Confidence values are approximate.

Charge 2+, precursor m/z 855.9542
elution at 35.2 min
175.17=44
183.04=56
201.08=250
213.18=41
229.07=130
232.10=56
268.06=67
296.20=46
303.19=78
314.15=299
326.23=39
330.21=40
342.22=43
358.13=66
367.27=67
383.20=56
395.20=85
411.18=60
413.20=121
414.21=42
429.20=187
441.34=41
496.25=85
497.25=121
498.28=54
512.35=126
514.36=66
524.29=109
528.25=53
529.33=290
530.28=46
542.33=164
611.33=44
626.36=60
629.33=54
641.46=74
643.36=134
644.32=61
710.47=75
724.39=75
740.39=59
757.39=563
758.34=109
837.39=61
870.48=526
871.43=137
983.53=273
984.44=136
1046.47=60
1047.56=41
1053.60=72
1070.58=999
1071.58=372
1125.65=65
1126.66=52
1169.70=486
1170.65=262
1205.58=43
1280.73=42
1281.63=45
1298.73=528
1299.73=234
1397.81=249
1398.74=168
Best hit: EAIVEVSLINNPEQR
Certainty: 0.99
Calculated monoisotopic mass: 1709.8948 Da; Precursor error: -0.6 ppm; Explained intensity: 81%; Backbone bonds with an ion: 12 of 14; Observed mass: 1709.894 Da
Matched peaks:
ion	m/z
y1	175.17
b2-H2O	183.04
b2	201.08
b3-H2O	296.20
y2	303.19
b3	314.15
b4-H2O	395.20
b4	413.20
y4-NH3	512.35
a5	514.36
b5-H2O	524.29
y4	529.33
y4 iso1	530.28
b5	542.33
y5-NH3	626.36
b6	641.46
y5	643.36
y5 iso1	644.32
b7-H2O	710.47
y6-NH3	740.39
y6	757.39
y6 iso1	758.34
y7	870.48
y7 iso1	871.43
y8	983.53
y8 iso1	984.44
y9-NH3	1053.60
y9	1070.58
y9 iso1	1071.58
y10	1169.70
y10 iso1	1170.65
y11-H2O	1280.73
y11-NH3	1281.63
y11	1298.73
y11 iso1	1299.73
y12	1397.81
y12 iso1	1398.74

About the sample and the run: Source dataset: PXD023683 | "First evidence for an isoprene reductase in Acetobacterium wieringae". Sample details: organism: enrichment culture (Acetobacterium wieringae and Comamonas sp.); material: cells; medium: H2/bicarbonate minimal medium; treatment: no isoprene; time: 10 days. The protease here was trypsin. Tandem mass spectra were obtained on Orbitrap Fusion Lumos by means of HCD fragmentation. Low-resolution MS/MS; allow 0.5 m/z on fragment masses.